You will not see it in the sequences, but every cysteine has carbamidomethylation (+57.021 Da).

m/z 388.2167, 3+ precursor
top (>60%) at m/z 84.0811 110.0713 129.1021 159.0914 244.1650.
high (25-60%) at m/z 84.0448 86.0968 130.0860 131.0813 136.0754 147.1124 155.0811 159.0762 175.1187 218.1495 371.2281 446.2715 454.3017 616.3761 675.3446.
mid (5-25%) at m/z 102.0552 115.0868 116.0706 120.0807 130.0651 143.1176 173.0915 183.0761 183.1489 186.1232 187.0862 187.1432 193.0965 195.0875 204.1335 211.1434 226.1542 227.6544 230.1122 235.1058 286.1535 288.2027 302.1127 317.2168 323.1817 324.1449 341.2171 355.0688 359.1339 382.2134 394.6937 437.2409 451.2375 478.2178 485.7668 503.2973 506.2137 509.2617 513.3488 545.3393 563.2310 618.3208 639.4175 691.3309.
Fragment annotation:
147.1124: y1
244.1650: y2
454.3017: y4
227.6544: y4(2+)
639.4175: y6
129.1021: y1-18
130.0860: y1-17
226.1542: y2-18
183.0761: b2-18
506.2137: b4-18
563.2310: b5-18
691.3309: b6-18
394.6937: b7-18(2+)
451.2375: b8-18(2+)
102.0552: a1
173.0915: a2
382.2134: precursor-18(3+)
323.1817: int HGK
509.2617: int WHGK
84.0448: imm. E-18
84.0811: imm. K-17
86.0968: imm. L/I
110.0713: imm. H
159.0914: imm. W
Best match: EAWHGKPLPK, probability 90%
Elemental formula: C55H83N15O13 | Monoisotopic mass: 1161.6295 Da | Error: -1.0 ppm | Bonds covered: 4 of 9 | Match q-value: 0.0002 | From protein: Transketolase (Tkt, P40142) | Position in protein: 255-264 | Organism: Mus musculus | Order not shown by the fragments: E1-H4, G5-K6, P7-L8
Apparently also in the isolation window: TGDWVAK [z=2] - b2 159.0762, y2 218.1495, y3 317.2168, y4 503.2973, y5 618.3208, y6 675.3446

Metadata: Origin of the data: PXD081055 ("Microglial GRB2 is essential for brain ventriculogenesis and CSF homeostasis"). Sample from Mus musculus. Recorded for this sample: material: whole brain; genotype: microglia-specific Grb2 knockout (Cx3cr1-Cre Grb2 fl/fl); health: hydrocephalus. Enzyme used for proteolysis: trypsin. Instrument: Q Exactive Plus (fragmentation by HCD).